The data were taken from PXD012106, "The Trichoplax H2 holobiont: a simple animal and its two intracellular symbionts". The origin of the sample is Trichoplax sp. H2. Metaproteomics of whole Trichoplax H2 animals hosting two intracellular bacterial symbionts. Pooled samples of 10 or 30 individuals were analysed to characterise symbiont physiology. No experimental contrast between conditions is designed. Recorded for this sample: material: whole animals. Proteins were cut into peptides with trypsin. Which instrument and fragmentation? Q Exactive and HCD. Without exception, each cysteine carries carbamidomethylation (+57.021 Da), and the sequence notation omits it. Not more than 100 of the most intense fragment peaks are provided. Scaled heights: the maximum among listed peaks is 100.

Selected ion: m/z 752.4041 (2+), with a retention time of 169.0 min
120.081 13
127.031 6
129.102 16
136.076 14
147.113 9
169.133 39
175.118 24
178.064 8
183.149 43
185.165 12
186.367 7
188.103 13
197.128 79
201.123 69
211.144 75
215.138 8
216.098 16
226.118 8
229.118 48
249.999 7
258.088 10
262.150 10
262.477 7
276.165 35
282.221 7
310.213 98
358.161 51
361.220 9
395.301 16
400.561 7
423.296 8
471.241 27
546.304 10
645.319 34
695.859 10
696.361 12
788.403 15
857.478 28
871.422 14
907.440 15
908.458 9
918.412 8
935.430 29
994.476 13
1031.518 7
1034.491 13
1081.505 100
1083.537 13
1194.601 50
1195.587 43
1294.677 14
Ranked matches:
1) LPVISSSTNSLETR: 0.99
Modified residues: none | Molecular formula: C63H110N18O24 | Monoisotopic mass: 1502.7940 Da | Mass error: -0.3 ppm | Bond coverage: 8 of 13 | Neutral mass: 1502.794 Da | Stretches of unproven order: S7-E12
Fragment annotation: y10 (1081.51) | b3 (310.21) | b2 (211.14) | y11 (1194.60) | a2 (183.15) | y2 (276.17) | y1 (175.12) | a4 (395.30) | y8 (907.44) | y9 (994.48) | y13 2+ isotope (696.36) | y13 2+ (695.86) | b4 (423.30) | a3 (282.22)
Apparently also in the isolation window: DIELVM(+15.99)NQANVSR, charge 2, m/z 752.87; its peaks: b2 (229.12) | y2 (262.15) | b3 (358.16) | y3 (361.22) | b4 (471.24) | y7 (788.40) | y8 (935.43)